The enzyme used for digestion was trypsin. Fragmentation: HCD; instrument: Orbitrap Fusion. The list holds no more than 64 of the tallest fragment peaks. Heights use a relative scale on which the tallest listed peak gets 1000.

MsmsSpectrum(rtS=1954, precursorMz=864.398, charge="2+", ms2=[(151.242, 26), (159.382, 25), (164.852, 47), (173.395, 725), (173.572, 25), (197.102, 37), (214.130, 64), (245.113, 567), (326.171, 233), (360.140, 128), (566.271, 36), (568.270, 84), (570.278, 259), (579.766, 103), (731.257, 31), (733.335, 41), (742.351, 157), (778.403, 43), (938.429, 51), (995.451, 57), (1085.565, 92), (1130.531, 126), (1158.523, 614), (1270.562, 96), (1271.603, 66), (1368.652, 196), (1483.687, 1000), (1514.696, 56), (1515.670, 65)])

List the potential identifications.
GRPPC[Carbamidomethyl]PLC[Carbamidomethyl]GYPLDPE
Confidence: 99%

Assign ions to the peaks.
197.10 → b2-NH3
214.13 → b2
245.11 → y2
326.17 → int(PLD)
360.14 → y3
568.27 → b5
570.28 → y5
579.77 → b10(2+)
733.34 → y6
742.35 → b13(2+)
778.40 → b7
938.43 → b8
995.45 → b9
1130.53 → a10
1158.52 → b10
1368.65 → b12
1483.69 → b13
1514.70 → y13

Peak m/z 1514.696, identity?
The peak at m/z 1514.696 is assigned to y13, which represents the last 13 residues (PPCPLCGYPLDPE), charge 1+.

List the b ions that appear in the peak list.
b2, b5, b7, b8, b9, b10, b12 and b13.